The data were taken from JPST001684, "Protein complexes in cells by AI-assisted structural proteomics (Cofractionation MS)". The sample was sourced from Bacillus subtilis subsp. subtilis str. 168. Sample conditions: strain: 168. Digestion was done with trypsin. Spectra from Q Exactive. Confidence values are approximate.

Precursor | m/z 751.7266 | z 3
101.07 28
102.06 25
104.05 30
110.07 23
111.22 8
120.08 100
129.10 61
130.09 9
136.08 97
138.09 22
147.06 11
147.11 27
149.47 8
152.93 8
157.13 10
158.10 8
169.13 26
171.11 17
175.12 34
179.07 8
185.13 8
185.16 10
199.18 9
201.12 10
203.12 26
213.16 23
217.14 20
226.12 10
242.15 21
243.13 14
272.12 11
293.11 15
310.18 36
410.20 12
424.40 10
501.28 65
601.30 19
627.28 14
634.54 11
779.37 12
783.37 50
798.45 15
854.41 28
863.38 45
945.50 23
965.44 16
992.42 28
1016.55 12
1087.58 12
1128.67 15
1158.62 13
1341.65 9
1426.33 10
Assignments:
147.11 y1
310.18 y2
627.28 y5
783.37 y7
854.41 y8
945.50 b8
1016.55 b9
1087.58 b10
1158.62 b11
129.10 y1-H2O
130.09 y1-NH3
965.44 y9-NH3
157.13 int. AL-CO
185.13 int. AL
242.15 int. LQ
243.13 int. EI
272.12 int. GVD
101.07 imm Q
102.06 imm E
104.05 imm M
120.08 imm F
136.08 imm Y
Possible identities:
- KEINALEFAAALQAGVDMAYK: very high
PTMs: none
Monoisotopic mass: 2252.1511 Da
Mass error: +3.0 ppm
Cleavages seen: 9 of 20
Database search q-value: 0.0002
Protein's organism: Bacillus subtilis
Precursor neutral mass: 2252.158 Da
Order not shown by the fragments: K1-F8, L12-Q13, G15-V16, D17-A19